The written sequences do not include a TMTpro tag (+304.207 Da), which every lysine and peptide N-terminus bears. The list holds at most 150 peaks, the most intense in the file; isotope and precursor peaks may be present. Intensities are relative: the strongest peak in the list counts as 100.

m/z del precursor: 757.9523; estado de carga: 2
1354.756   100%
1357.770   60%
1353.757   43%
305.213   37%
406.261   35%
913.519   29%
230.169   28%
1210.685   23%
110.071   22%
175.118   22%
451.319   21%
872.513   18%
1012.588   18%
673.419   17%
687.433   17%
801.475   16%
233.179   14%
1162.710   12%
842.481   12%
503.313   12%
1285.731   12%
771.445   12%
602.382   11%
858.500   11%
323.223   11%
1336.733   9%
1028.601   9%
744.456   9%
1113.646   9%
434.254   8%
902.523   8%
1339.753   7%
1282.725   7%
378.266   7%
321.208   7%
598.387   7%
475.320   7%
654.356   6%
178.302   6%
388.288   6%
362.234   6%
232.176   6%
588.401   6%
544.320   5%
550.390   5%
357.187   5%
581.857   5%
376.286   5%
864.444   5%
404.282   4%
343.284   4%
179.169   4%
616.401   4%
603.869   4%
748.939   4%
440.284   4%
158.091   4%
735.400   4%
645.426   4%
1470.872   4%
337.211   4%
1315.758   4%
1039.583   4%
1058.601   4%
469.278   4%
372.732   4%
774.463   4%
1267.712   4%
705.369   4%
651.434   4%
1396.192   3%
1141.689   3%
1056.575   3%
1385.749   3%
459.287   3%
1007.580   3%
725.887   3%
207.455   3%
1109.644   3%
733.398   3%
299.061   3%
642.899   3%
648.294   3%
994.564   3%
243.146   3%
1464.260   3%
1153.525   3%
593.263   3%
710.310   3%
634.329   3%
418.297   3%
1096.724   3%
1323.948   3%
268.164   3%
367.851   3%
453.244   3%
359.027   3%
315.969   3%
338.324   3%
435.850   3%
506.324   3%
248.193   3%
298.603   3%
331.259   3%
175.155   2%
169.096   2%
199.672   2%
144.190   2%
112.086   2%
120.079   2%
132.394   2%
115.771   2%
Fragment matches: 175.118 = y1, 544.320 = y5, 771.445 = y8, 842.481 = y9, 913.519 = y10, 1012.588 = y11, 503.313 = b2, 602.382 = b3, 673.419 = b4, 744.456 = b5, 801.475 = b6, 872.513 = b7, 1028.601 = b9, 1141.689 = b10, 158.091 = y1-NH3, 357.187 = y3-NH3, 475.320 = a2, 645.426 = a4, 748.939 = precursor-H2O^2, 112.086 = immonium R-NH3, 305.213 = intact tag
Rank 1: PTVAAGAVGLAQR (confidence 99%)
Mods: only the fixed ones
Chemical formula: C60[13C]7H116N18[15N]2O19
Calculated mass: 1513.8901 Da
Mass error: -0.0 ppm
Share of listed intensity explained: 26%
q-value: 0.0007
Protein match: Medium-chain specific acyl-CoA dehydrogenase, mitochondrial (Acadm, P45952)
Protein positions: 282-294
Organism: Mus musculus
Order not fixed by the main ion series: P1-T2, A11-Q12

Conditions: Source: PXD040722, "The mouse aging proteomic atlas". Sample source (organism): Mus musculus. Sample conditions: strain: C57BL/6J; genotype: wild type; mixed in run: ages 6, 15, 24 and 30 months. Protease: trypsin. The data come from Orbitrap Fusion Lumos.